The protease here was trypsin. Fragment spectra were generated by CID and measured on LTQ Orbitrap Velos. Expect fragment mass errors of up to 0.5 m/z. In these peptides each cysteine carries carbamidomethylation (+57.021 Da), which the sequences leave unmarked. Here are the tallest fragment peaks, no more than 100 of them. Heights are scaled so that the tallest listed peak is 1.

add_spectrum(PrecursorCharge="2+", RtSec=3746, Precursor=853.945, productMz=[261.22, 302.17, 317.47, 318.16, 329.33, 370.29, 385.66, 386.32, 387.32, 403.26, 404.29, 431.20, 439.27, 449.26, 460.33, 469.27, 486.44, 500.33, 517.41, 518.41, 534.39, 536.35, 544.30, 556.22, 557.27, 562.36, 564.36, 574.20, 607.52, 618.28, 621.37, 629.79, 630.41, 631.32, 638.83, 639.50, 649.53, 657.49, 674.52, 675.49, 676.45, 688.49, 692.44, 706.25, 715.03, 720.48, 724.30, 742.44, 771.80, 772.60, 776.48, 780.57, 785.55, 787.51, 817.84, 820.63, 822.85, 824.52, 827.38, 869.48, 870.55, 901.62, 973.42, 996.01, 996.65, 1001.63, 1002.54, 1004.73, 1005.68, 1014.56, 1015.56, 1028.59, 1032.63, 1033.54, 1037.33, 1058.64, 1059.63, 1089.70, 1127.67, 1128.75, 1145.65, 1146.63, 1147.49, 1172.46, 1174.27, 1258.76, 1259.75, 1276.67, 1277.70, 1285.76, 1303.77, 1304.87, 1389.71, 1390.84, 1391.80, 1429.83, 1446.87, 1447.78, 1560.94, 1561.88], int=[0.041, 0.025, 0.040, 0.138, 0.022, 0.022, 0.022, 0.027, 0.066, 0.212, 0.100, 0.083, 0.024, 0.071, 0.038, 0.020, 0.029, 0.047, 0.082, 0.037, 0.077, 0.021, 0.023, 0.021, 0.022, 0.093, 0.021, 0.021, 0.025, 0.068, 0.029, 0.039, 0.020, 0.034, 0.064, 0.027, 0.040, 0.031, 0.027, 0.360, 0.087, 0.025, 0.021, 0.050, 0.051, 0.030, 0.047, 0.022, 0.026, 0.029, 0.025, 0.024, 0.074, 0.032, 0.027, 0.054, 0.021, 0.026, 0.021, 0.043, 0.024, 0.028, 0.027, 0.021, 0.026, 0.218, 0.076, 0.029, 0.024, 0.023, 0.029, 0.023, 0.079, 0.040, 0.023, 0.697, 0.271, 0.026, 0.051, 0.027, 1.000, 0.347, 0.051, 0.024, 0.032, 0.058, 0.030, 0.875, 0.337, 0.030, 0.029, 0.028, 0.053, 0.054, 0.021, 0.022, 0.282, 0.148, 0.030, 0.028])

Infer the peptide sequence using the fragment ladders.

The precursor appears at m/z 853.945 with charge 2+; its neutral mass is 1705.875 Da.

y ladder, starting at 19.018 for water plus a proton, read from the C-terminus:
y? 404.29: +385.27 = a stretch that the mass alone does not identify
y? 517.41: +113.12 = L/I
y? 675.49: +158.08 = possibly A + S, or G + T
y? 1001.63: +326.14 = possibly Y + Y
y? 1058.64: +57.01 = G
y? 1145.65: +87.01 = S
y? 1276.67: +131.02 = M
y? 1389.71: +113.04 = L/I
y? 1446.87: +57.16 = G
Final y -> MH+: 260.01 = possibly E + M, or F + L/I, or L/I + M(+15.99), or P + Y

b series, N-terminal end first, starting from the mass of a proton (1.007):
b2 261.22: +260.21 = possibly E + M, or F + L/I, or L/I + M(+15.99), or P + Y
b3 318.16: +56.94 = G
b4 431.20: +113.04 = L/I
b5 562.36: +131.16 = M
b6 649.53: +87.17 = S
b8 869.48: +219.95 = possibly G + Y
b9 1032.63: +163.15 = Y
b10 1089.70: +57.07 = G
b12 1303.77: +214.07 = possibly D + V, or L/I + T
b13 1390.84: +87.07 = S
b14 1447.78: +56.94 = G
b15 1560.94: +113.16 = L/I
Delta (MH+ - H2O - last b): 127.93 = K/Q

From b 869.48, y 1001.63 and the neutral mass: 163.22 = Y
From b 1089.70, y 517.41 and the neutral mass: 100.78 = T

That gives (260.21 Da)GLMSGYYGTLSGL(K/Q); these steps do not settle the rest. Mass does not tell L from I, so L stands for either.

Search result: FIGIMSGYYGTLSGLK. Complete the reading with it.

FI weighs 260.152, for the gap of 260.21.
The peptide's calculated mass is 1705.875 Da.

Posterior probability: 99%
Peak assignments:
b2: 261.22
b3: 318.16
y4-H2O: 386.32
y4-NH3: 387.32
a4: 403.26
y4: 404.29
b4: 431.20
y5-NH3: 500.33
y5: 517.41
y5 13C: 518.41
a5: 534.39
b5-H2O: 544.30
b5: 562.36
a6: 621.37
b6-H2O: 631.32
b6: 649.53
y7-H2O: 657.49
y7: 675.49
y7 13C: 676.45
b7-H2O: 688.49
b8: 869.48
b8 13C: 870.55
y9: 1001.63
y9 13C: 1002.54
b9-H2O: 1014.56
b9: 1032.63
b9 13C: 1033.54
y10: 1058.64
y10 13C: 1059.63
b10: 1089.70
y11-H2O: 1127.67
y11-H2O 13C: 1128.75
y11: 1145.65
y11 13C: 1146.63
y12-H2O: 1258.76
y12: 1276.67
y12 13C: 1277.70
b12-H2O: 1285.76
b12: 1303.77
b12 13C: 1304.87
y13: 1389.71
b13: 1390.84
b13 13C: 1391.80
y14: 1446.87
b14: 1447.78
b15: 1560.94
b15 13C: 1561.88